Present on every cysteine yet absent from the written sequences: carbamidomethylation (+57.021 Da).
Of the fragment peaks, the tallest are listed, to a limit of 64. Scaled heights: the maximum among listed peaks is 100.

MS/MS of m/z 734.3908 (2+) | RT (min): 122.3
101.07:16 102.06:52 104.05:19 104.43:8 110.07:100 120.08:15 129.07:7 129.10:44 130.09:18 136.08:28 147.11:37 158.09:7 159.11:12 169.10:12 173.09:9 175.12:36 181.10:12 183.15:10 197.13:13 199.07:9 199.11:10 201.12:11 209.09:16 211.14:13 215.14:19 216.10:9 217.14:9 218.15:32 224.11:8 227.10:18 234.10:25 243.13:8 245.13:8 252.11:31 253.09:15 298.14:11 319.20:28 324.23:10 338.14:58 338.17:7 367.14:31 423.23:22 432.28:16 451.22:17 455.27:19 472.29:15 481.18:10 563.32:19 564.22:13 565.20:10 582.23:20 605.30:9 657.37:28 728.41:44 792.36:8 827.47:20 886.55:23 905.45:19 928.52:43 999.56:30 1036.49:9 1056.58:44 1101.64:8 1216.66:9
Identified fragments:
mz,ion
147.11,y1 +K
218.15,y2 +A
319.20,y3 +T
432.28,y4 +L
563.32,y5 +M
886.55,y8 +PII
1101.64,y10 +NT
1216.66,y11 +D
252.11,b3 +GGH
367.14,b4 +D
481.18,b5 +N
582.23,b6 +T
792.36,b8 +PI
905.45,b9 +I
1036.49,b10 +M
129.10,y1-H2O
130.09,y1-NH3
201.12,y2-NH3
234.10,b3-H2O
564.22,b6-H2O
565.20,b6-NH3
224.11,a3
324.23,int PII
455.27,int PIIM
104.05,imm. M
110.07,imm. H
Best candidate: GGHDNTPIIMLTAK
Estimated probability: 90%
Elemental formula: C63H106N18O20S | Calculated mass: 1466.7551 Da | Backbone bonds with an ion: 10 of 13 | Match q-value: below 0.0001 | From protein: Transcriptional regulatory protein OmpR (ompR_1, A0ABR4RLF6) | Location: 77-90 | Precursor neutral mass: 1466.767 Da | Residues the ladder does not order: G1-H3, P7-I8
Likely also present: EPELATVAGQPVTR, charge 2, m/z 734.39; its peaks: y1 175.12, b2 227.10, y4 472.29, y6 657.37, y7 728.41, y8 827.47, y9 928.52, y10 999.56

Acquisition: Sample species: Bordetella bronchiseptica. Sample details: material: cells; medium: Stainer-Scholte medium. The protease used was trypsin. Acquisition was done on Q Exactive.